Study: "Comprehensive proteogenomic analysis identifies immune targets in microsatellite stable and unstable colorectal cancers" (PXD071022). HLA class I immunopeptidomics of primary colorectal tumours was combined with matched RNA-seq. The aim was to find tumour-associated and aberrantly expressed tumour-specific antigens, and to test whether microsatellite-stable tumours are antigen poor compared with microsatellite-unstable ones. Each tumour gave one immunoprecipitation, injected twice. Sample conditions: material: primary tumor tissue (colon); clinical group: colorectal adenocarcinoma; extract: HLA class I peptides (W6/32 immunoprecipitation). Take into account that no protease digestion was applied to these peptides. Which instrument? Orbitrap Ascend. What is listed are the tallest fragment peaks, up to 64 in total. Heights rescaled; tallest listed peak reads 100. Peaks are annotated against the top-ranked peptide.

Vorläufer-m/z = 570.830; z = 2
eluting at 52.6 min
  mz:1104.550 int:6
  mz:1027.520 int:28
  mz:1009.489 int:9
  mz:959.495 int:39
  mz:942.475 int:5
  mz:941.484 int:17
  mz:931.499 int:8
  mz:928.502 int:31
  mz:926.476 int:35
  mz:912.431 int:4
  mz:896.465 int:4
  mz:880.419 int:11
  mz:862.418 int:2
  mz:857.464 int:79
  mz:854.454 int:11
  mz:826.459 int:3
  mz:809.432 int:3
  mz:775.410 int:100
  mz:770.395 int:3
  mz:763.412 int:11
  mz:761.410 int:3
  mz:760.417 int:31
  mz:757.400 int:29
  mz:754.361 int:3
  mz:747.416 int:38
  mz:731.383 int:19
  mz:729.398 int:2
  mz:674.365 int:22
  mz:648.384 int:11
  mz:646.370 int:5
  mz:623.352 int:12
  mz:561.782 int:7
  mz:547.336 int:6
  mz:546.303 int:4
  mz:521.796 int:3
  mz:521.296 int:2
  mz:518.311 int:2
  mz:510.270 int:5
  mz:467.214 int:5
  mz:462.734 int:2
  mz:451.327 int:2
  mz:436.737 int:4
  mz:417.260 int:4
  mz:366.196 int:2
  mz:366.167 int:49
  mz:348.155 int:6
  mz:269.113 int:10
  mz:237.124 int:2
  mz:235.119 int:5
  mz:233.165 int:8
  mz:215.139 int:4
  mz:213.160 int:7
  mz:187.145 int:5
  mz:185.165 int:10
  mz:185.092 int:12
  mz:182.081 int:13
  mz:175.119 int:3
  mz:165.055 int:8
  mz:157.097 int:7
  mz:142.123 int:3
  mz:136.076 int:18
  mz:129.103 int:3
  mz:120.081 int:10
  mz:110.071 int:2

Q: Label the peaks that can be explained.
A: immonium H 110.071, immonium Y 136.076, y1 182.081, a2 185.165, b2 213.160, y4 510.270, b5 518.311, y9^2 521.296, y5 623.352, y6 760.417, y7 857.464, y8 928.502

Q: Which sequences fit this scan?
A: VLAPHLTRAY
P(correct): 99%

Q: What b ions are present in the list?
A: b2 and b5.

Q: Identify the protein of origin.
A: 60 kDa heat shock protein, mitochondrial (HSPD1, P10809), residues 17 to 26.

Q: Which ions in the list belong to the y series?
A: y1, y4, y5, y6, y7, y8 and y9.